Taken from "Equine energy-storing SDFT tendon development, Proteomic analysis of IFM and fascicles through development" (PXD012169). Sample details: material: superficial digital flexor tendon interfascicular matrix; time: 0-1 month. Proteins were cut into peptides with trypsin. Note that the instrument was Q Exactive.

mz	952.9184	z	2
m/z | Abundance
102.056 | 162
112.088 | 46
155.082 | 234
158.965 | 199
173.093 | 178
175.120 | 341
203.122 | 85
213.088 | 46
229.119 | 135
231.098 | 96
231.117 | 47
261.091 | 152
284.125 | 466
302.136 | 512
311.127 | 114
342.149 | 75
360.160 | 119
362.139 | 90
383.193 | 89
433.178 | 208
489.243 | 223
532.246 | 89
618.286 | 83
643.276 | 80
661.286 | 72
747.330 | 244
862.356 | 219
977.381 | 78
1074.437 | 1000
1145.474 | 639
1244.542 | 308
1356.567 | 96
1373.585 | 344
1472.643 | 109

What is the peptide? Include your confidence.
#1 ATEMVEVAPDDEEGGAER (99%)

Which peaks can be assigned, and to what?
175.120  y_1 +R
489.243  y_5
618.286  y_6 +E
747.330  y_7 +E
862.356  y_8 +D
977.381  y_9 +D
1074.437  y_10 +P
1145.474  y_11 +A
1244.542  y_12 +V
1373.585  y_13 +E
1472.643  y_14 +V
173.093  b_2 +AT
302.136  b_3 +E
433.178  b_4 +M
532.246  b_5 +V
661.286  b_6 +E
1356.567  y_13-NH3
155.082  b_2-H2O
284.125  b_3-H2O
643.276  b_6-H2O
203.122  internal-MV-CO
213.088  internal-PD
229.119  internal-VE
231.098  internal-TE
231.117  internal-MV
261.091  internal-EM
342.149  internal-EMV-H2O
360.160  internal-EMV
362.139  internal-TEM
383.193  internal-VAPD
102.056  imm(E)
112.088  imm(R-NH3)

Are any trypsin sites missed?
None.

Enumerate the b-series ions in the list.
b2, b3, b4, b5 and b6.

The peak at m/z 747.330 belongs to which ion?
The identity of the m/z 747.330 peak is y_7: the last 7 residues (EEGGAER), charge 1+.